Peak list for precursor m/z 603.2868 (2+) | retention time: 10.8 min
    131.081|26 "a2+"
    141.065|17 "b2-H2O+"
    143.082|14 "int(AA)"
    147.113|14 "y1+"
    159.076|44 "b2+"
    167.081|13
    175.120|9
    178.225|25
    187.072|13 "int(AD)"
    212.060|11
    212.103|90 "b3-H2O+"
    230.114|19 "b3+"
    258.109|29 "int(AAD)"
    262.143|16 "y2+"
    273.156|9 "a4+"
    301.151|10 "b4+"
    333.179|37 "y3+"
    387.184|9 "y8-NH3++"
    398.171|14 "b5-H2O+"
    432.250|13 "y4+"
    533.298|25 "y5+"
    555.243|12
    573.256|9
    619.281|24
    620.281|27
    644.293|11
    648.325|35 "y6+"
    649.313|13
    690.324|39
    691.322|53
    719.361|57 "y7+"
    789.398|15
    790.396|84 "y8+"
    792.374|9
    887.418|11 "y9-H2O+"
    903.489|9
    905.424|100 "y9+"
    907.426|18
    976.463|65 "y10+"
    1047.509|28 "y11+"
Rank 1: ASAADAADTVADK
Confidence: 0.99
Modified residues: none; Monoisotopic mass: 1204.5572 Da; Precursor mass error: +1.6 ppm; Cleavages seen: 11 of 12; Measured neutral mass: 1204.559 Da

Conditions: Species sampled: Pyropia haitanensis. Conditions of this sample: material: thalli; treatment: hydrated (control). The enzyme used for digestion was trypsin. MS instrument: Orbitrap Fusion Lumos | fragmentation: HCD.